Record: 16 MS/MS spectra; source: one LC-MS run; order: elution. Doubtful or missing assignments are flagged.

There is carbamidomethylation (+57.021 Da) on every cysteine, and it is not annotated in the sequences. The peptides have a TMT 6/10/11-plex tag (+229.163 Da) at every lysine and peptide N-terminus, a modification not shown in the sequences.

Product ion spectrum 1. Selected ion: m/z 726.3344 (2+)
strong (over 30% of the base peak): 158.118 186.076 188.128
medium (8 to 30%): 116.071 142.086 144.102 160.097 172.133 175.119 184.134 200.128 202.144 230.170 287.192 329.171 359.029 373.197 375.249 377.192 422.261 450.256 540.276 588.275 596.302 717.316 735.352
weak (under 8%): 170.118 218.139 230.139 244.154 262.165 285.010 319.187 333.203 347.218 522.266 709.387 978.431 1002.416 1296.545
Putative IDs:
* GYP[+15.9949]GDEGGP[+15.9949]GER (medium)
Ions assigned: 175.119 y1, 230.170 tag ion, 287.192 b1, 422.261 a2, 450.256 b2, 588.275 y6, 717.316 y7, 735.352 b5, 978.431 b8, 1002.416 y10

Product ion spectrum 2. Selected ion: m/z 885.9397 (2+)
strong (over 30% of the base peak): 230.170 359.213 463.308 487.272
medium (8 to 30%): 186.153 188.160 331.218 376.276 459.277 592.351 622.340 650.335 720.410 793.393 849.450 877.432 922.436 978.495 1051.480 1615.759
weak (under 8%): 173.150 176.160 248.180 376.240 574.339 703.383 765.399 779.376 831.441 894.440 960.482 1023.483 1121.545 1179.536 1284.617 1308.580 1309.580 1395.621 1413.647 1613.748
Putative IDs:
* EQYE[+14.0157]EEQESK (fairly high)
Calculated monoisotopic mass: 1769.8725 Da
Order not fixed by the main ion series: none
Ions assigned: 230.170 tag ion, 331.218 a1, 359.213 b1, 376.276 y1, 459.277 a2, 463.308 y2, 487.272 b2, 574.339 y3-H2O, 592.351 y3, 622.340 a3, 650.335 b3, 703.383 y4-NH3, 720.410 y4, 765.399 a4, 793.393 b4, 831.441 y5-H2O, 849.450 y5, 877.432 p-NH3^2, 894.440 a5, 922.436 b5, 960.482 y6-H2O, 978.495 y6, 1023.483 a6, 1051.480 b6, 1121.545 y7, 1179.536 b7, 1284.617 y8, 1308.580 b8, 1309.580 b8 isotope, 1395.621 b9

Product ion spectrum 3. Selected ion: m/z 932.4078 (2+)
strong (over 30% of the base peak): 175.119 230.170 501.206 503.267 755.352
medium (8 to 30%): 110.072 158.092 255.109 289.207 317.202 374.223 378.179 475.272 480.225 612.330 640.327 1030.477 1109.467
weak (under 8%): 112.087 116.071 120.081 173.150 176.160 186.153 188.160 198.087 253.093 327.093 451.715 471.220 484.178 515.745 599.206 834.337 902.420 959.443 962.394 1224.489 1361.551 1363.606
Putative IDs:
* SGEHDFGAAFDGDGD[-18.0106]R (medium)
* SGEHDFGAAFDGD[-18.0106]GDR (very low)
Ions assigned (first sequence): 110.072 H immonium, 112.087 R-NH3 immonium, 120.081 F immonium, 158.092 y1-NH3, 175.119 y1, 230.170 tag ion, 253.093 int HD, 255.109 y2-NH3, 289.207 a1, 317.202 b1, 327.093 int GDGD[-18.0106], 374.223 b2, 475.272 a3, 484.178 y5-NH3, 501.206 y5, 503.267 b3, 515.745 b8^2, 599.206 y6-NH3, 612.330 a4, 640.327 b4, 755.352 b5, 834.337 y8, 902.420 b6, 959.443 b7, 962.394 y10, 1030.477 b8, 1109.467 y11, 1224.489 y12, 1361.551 y13, 1363.606 b11

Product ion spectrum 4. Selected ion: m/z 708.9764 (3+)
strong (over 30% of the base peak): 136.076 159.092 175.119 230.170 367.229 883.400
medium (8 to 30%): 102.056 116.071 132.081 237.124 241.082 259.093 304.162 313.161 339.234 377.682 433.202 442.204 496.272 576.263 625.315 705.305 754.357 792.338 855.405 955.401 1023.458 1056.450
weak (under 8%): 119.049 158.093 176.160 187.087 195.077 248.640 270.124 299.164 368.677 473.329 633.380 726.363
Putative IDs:
* HEEEEWTYSEE[+14.0157]EER (medium)
* HEEEEWTYSEEE[+14.0157]ER (very low)
Ions assigned (first sequence): 102.056 E immonium, 136.076 Y immonium, 158.093 y1-NH3, 159.092 W immonium, 175.119 y1, 230.170 tag ion, 241.082 int EE-H2O, 248.640 b2^2, 259.093 int EE, 304.162 y2, 313.161 b3^2, 339.234 a1, 367.229 b1, 368.677 b4-H2O^2, 377.682 b4^2, 433.202 y3, 442.204 b5^2, 496.272 b2, 576.263 y4, 625.315 b3, 705.305 y5, 726.363 a4, 754.357 b4, 792.338 y6, 855.405 a5, 883.400 b5, 955.401 y7, 1056.450 y8

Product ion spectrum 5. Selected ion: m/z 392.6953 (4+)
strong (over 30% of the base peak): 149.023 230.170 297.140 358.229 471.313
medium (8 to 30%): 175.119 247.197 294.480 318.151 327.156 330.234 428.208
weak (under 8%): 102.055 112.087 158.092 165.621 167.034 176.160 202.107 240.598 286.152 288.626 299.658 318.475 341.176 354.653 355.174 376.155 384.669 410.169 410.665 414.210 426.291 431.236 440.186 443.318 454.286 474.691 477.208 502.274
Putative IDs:
* QLAEEDLAQQR with a calcium ion in place of two protons (+37.947 Da); the site is not settled (fairly high)
Ions assigned: 102.055 E immonium, 112.087 R-NH3 immonium, 158.092 y1-NH3, 175.119 y1, 230.170 tag ion, 286.152 y2-NH3, 330.234 a1, 358.229 b1, 376.155 y6-NH3^2, 384.669 y6^2, 414.210 y3-NH3, 431.236 y3, 440.186 y7-H2O^2, 443.318 a2, 454.286 b2-NH3, 471.313 b2, 502.274 y4

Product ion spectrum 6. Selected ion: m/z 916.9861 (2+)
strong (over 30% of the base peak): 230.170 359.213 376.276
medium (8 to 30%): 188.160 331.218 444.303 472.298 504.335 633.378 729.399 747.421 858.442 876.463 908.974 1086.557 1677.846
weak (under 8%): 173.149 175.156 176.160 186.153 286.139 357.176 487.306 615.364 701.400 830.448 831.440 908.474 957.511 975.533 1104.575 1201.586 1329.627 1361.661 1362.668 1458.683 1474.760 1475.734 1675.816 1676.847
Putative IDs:
* ELE[+14.0157]NEVENEQK (fairly high)
Calculated monoisotopic mass: 1831.9569 Da
Order not fixed by the main ion series: E3-N4
Ions assigned: 230.170 tag ion, 331.218 a1, 359.213 b1, 376.276 y1, 444.303 a2, 472.298 b2, 487.306 y2-NH3, 504.335 y2, 615.364 y3-H2O, 633.378 y3, 701.400 a4, 729.399 b4, 747.421 y4, 830.448 a5, 858.442 b5, 876.463 y5, 908.474 p-NH3^2, 908.974 p-NH3^2 isotope, 957.511 b6, 975.533 y6, 1086.557 b7, 1104.575 y7, 1201.586 y8-NH3, 1329.627 b9, 1474.760 y10

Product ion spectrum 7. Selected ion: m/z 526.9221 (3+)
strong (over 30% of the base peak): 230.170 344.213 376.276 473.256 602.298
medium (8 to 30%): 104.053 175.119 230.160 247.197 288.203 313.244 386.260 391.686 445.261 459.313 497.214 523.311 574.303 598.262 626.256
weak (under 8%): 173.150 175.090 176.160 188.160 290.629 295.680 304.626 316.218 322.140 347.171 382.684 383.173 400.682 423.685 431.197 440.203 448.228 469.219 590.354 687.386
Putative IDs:
* NEELDAMM[+15.9949]K with an aluminium ion in place of three protons (+23.958 Da) (unlocalised) (fairly high)
Ions assigned: 104.053 M immonium, 230.170 tag ion, 316.218 a1, 344.213 b1, 376.276 y1, 431.197 int LDAM, 445.261 a2, 459.313 y2-CH4SO, 473.256 b2, 523.311 y2, 590.354 y3-CH4SO, 598.262 a3, 626.256 b3

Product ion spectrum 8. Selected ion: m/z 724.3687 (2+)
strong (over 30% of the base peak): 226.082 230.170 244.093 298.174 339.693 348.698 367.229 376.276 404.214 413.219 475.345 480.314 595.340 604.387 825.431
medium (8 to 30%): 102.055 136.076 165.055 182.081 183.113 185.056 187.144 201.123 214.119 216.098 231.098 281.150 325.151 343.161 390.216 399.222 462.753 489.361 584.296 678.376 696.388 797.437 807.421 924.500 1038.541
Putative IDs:
* HLDTEVNEVY (high)
Calculated monoisotopic mass: 1446.7194 Da
Order not fixed by the main ion series: none
Ions assigned: 102.055 E immonium, 136.076 Y immonium, 182.081 y1, 214.119 int VN, 216.098 int NE-CO, 226.082 int NE-H2O, 230.170 tag ion, 231.098 int TE, 244.093 int NE, 281.150 y2, 325.151 int EVN-H2O, 343.161 int EVN, 367.229 b1, 404.214 b5-H2O^2, 413.219 b5^2, 462.753 b6^2, 480.314 b2, 584.296 b8^2, 595.340 b3, 678.376 b4-H2O, 696.388 b4, 797.437 a5, 807.421 b5-H2O, 825.431 b5, 924.500 b6, 1038.541 b7

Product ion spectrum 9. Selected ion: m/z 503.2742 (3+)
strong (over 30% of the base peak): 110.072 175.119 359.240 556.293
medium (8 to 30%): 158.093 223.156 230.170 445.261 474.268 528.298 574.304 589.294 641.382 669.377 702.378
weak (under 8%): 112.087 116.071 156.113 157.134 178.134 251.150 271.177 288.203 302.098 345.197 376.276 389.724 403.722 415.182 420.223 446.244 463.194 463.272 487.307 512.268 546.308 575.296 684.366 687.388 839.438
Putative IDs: none found

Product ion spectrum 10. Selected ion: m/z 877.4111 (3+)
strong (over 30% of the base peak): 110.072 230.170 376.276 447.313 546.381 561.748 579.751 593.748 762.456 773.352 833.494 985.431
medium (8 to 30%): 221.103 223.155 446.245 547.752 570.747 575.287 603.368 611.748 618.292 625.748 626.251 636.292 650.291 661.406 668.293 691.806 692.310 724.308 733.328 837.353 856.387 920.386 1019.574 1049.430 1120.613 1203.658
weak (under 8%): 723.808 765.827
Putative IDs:
* SEEM[+31.9898]DMEHIM[+15.9949]TWATDVAK (low)
* SEEMDM[+31.9898]EHIM[+15.9949]TWATDVAK (very low)
Ions assigned (first sequence): 110.072 H immonium, 230.170 tag ion, 376.276 y1, 446.245 b2, 447.313 y2, 546.381 y3, 575.287 b3, 625.748 b8^2, 626.251 b8^2 isotope, 661.406 y4, 762.456 y5, 833.494 y6, 1019.574 y7, 1120.613 y8, 1203.658 y9-CH4SO

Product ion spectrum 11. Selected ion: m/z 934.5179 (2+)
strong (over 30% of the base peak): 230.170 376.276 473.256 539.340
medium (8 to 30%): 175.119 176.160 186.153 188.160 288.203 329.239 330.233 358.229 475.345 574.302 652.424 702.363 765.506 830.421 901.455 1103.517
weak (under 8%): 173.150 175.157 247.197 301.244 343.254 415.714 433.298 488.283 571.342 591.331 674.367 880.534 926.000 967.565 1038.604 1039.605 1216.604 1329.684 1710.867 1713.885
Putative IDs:
* QN[+0.9840]TQQASDILYK (fairly high)
Calculated monoisotopic mass: 1867.0093 Da
Order not fixed by the main ion series: none
Ions assigned: 230.170 tag ion, 330.233 a1, 358.229 b1, 376.276 y1, 473.256 b2, 539.340 y2, 574.302 b3, 652.424 y3, 674.367 a4, 702.363 b4, 765.506 y4, 830.421 b5, 880.534 y5, 901.455 b6, 926.000 p-NH3^2, 967.565 y6, 1038.604 y7, 1039.605 y7 isotope, 1103.517 b8, 1216.604 b9, 1329.684 b10

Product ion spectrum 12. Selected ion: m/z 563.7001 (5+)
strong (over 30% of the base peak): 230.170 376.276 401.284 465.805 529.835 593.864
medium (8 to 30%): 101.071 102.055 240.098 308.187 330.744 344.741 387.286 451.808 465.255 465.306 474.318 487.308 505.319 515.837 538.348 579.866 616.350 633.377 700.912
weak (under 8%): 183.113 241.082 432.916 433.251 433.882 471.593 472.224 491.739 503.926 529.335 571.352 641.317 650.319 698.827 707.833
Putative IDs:
* TKLEQQVDDLEGSLEQEK and a calcium ion in place of two protons (+37.947 Da), position not fixed by the fragments (fairly high)
Ions assigned: 101.071 Q immonium, 102.055 E immonium, 230.170 tag ion, 308.187 y3-H2O^2, 344.741 b2^2, 376.276 y1, 401.284 b3^2, 465.805 b4^2, 487.308 y2-H2O, 491.739 y6-H2O^2, 505.319 y2, 529.835 b5^2, 593.864 b6^2, 616.350 y3-NH3, 633.377 y3, 641.317 y9-H2O^2, 650.319 y9^2, 698.827 y10-H2O^2, 700.912 b8^2, 707.833 y10^2

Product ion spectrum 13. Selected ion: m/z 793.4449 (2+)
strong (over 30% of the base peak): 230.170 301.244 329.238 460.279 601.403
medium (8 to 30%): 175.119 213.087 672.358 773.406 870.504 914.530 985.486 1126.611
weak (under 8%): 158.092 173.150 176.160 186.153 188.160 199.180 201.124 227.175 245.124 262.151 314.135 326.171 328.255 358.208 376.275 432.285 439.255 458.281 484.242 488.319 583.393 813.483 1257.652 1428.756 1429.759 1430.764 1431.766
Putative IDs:
* VMPDTPDILLSR (high)
Calculated monoisotopic mass: 1584.8748 Da
Order not fixed by the main ion series: P3-D4, P6-D7
Ions assigned: 158.092 y1-NH3, 175.119 y1, 199.180 int IL-CO, 201.124 int LS, 213.087 int PD, 227.175 int IL, 230.170 tag ion, 245.124 y2-NH3, 262.151 y2, 301.244 a1, 314.135 int PDT, 326.171 int PDI, 329.238 b1, 358.208 y3-NH3, 432.285 a2, 439.255 int PDIL, 460.279 b2, 488.319 y4, 583.393 y5-H2O, 601.403 y5, 672.358 b4, 773.406 b5, 813.483 y7, 914.530 y8, 985.486 b7, 1126.611 y10, 1257.652 y11

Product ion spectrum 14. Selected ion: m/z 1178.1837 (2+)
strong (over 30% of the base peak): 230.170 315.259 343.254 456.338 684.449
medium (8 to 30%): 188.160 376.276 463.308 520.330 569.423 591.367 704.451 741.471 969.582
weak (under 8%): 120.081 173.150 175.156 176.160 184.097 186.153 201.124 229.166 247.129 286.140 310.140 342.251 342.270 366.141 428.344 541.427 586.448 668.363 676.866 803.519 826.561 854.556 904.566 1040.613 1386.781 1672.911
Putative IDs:
* IILDGLDAD[-18.0106]NTVTVIAGSK (medium)
* IILDGLDADNT[-18.0106]VTVIAGSK (very low)
Ions assigned (first sequence): 201.124 int TV, 230.170 tag ion, 286.140 int LDG, 315.259 a1, 343.254 b1, 376.276 y1, 428.344 a2, 456.338 b2, 463.308 y2, 520.330 y3, 541.427 a3, 569.423 b3, 591.367 y4, 684.449 b4, 704.451 y5, 741.471 b5, 803.519 y6, 826.561 a6, 854.556 b6, 904.566 y7, 969.582 b7, 1040.613 b8, 1386.781 y12

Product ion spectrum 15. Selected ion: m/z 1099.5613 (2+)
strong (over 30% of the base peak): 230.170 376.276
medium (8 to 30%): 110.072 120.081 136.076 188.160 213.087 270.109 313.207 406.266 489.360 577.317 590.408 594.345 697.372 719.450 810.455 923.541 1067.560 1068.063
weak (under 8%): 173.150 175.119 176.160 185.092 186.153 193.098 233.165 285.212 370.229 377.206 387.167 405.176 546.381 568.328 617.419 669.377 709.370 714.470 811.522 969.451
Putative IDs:
* M[+15.9949]GPTELLIEMEDW[+31.9898]K (low)
Ions assigned: 230.170 tag ion, 370.229 b2-CH4SO, 376.276 y1, 377.206 b1, 568.328 b4-CH4SO, 577.317 y2-NH3, 594.345 y2, 697.372 b5-CH4SO, 709.370 y3, 810.455 b6-CH4SO, 923.541 b7-CH4SO, 969.451 y5, 1067.560 p-CH4SO^2, 1068.063 p-CH4SO^2 isotope

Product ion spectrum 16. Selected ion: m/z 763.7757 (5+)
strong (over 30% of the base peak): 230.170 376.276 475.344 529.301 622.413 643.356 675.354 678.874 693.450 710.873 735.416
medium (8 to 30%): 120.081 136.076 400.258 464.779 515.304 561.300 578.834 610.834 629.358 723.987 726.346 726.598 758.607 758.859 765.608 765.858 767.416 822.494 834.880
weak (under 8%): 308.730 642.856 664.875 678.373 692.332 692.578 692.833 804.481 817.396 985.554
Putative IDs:
* M[+15.9949]KEEEVEALLAGQEDSNGCINYEAFVK + a calcium ion in place of two protons (+37.947 Da) (site open) (low)
Ions assigned: 120.081 F immonium, 136.076 Y immonium, 230.170 tag ion, 376.276 y1, 475.344 y2, 561.300 b5^2, 610.834 b6^2, 622.413 y3, 675.354 b7^2, 693.450 y4, 710.873 b8^2, 767.416 b9^2, 804.481 y5-H2O, 822.494 y5, 985.554 y6

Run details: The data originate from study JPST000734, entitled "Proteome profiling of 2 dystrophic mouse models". Derived from Mus musculus. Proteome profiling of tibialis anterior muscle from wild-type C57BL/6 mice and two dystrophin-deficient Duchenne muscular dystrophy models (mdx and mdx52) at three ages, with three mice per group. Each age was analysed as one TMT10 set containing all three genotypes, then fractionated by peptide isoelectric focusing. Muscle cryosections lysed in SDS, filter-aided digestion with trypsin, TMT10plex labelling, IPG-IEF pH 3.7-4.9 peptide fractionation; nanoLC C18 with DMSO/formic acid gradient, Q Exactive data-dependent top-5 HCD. The sample: strain: C57BL/6 background; material: tibialis anterior muscle; health: mixed: healthy and Duchenne muscular dystrophy models; time: 80 weeks of age; multiplexed genotypes: wild type, mdx, mdx52 (3 mice each); fraction: IEF fraction 24. The protein sample was treated with trypsin for digestion. Instrument and fragmentation method: Q Exactive, HCD.